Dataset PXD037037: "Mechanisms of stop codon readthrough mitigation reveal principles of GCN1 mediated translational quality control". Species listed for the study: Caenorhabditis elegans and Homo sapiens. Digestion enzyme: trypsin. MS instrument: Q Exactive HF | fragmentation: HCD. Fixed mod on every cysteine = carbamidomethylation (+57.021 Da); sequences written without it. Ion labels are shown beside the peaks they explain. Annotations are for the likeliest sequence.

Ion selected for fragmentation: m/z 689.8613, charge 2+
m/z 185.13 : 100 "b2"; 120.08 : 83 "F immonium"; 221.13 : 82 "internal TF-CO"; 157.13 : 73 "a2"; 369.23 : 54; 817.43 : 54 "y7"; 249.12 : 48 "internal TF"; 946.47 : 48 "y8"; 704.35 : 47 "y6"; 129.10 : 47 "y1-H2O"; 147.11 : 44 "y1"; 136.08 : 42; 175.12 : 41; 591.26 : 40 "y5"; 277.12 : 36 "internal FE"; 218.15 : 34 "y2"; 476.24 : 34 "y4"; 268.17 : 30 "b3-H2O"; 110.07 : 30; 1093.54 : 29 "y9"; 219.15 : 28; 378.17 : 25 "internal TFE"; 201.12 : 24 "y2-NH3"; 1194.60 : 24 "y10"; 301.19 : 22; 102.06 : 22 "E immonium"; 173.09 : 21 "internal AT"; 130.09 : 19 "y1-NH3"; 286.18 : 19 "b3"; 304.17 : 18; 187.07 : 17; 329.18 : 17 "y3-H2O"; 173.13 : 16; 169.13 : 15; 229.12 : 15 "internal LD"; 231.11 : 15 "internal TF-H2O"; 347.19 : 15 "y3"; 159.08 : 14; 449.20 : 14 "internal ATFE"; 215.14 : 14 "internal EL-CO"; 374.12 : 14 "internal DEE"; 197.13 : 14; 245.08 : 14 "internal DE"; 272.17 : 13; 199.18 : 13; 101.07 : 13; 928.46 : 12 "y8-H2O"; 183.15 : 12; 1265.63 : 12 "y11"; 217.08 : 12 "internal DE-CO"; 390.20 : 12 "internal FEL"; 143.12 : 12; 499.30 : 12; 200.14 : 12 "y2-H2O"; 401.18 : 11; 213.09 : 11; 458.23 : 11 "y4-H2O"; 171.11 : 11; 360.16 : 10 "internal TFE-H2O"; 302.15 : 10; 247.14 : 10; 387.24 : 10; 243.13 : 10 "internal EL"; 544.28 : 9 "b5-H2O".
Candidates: {"IATFELLDEEAK": "confident"}
Modified residues: none; Monoisotopic mass: 1377.7028 Da; Intensity explained: 73%; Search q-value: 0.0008; Species: Caenorhabditis elegans; Order taken from the database: none